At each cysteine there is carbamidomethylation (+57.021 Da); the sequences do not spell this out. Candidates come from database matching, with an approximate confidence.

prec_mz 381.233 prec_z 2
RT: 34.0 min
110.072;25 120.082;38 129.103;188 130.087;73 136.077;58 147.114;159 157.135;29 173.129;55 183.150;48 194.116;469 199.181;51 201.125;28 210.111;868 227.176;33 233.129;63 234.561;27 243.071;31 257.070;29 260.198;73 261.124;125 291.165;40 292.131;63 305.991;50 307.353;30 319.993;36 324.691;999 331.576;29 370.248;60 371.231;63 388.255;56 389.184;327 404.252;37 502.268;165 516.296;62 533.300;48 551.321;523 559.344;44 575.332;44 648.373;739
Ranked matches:
* LPYQIK | uncertain
* LPYQLK | uncertain
Precursor neutral mass: 760.451 Da
Peak labels (best match):
| m/z | ion |
|---|---|
| 147.114 | y1 |
| 260.198 | y2 |
| 388.255 | y3 |
| 551.321 | y4 |
| 648.373 | y5 |
| 324.691 | y5++ |
| 502.268 | b4 |
| 129.103 | y1-H2O |
| 130.087 | y1-NH3 |
| 370.248 | y3-H2O |
| 371.231 | y3-NH3 |
| 183.150 | a2 |
| 233.129 | internal PY-CO |
| 261.124 | internal PY |
| 292.131 | internal YQ |
| 389.184 | internal PYQ |
| 136.077 | immonium Y |

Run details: The sample was prepared from Homo sapiens. Digestion enzyme: trypsin. The experiment used HCD for fragmentation.